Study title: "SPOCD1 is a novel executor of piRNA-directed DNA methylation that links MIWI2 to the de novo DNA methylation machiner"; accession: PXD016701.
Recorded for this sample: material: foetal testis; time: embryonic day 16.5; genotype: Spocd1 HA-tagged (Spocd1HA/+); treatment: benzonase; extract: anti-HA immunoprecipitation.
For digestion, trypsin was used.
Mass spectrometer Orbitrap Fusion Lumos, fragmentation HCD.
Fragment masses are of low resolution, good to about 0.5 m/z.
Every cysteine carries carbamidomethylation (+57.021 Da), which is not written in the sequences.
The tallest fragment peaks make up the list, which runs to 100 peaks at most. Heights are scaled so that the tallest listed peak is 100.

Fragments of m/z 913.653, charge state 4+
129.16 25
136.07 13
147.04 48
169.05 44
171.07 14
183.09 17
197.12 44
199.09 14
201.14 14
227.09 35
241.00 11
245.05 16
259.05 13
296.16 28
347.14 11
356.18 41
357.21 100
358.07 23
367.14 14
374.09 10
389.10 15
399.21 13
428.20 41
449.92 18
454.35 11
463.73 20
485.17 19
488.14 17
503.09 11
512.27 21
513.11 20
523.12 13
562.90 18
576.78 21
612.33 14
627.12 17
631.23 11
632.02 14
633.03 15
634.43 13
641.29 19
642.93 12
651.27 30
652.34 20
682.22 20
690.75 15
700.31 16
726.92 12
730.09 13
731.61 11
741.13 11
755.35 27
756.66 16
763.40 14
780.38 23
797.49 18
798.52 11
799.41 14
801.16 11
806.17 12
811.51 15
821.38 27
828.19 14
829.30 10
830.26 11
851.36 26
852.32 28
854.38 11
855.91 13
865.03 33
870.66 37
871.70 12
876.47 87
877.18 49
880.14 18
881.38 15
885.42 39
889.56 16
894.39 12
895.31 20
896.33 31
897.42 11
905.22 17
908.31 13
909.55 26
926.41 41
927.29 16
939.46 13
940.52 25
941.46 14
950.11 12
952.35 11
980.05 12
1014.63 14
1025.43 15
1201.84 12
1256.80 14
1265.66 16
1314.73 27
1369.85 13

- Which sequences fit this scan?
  {"VPVVKEEDEPEEEDEEEMGHAETYAEYMPIK": "99%"}

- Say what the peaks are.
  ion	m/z
Imm-Y	136.07
y1	147.04
a2	169.05
b2	197.12
b3	296.16
y3	357.21
y3 M+1	358.07
y4	488.14
y5	651.27
b12^2+	690.75
y12^2+	726.92
b13^2+ or y13^2+	755.35
b7-H2O or y6-NH3	763.40
y6	780.38
y7	851.36
y22^3+ or y15-H2O^2+	876.47
b15^2+	877.18
y15^2+	885.42
b8	896.33
b8 M+1	897.42
y16^2+	950.11
y17^2+ or y8	1014.63
b9	1025.43
y21^2+	1265.66

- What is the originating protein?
  Protein strawberry notch homolog 1 (Sbno1, Q689Z5), residues 217 to 247.

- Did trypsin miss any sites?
  1 found, after K5.

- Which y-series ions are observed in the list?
  y1, y3, y4, y5, y6, y7, y12, y15, y16 and y21.

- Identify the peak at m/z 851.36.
  m/z 851.36 corresponds to y7, i.e. the last 7 residues (AEYMPIK), charge 1+.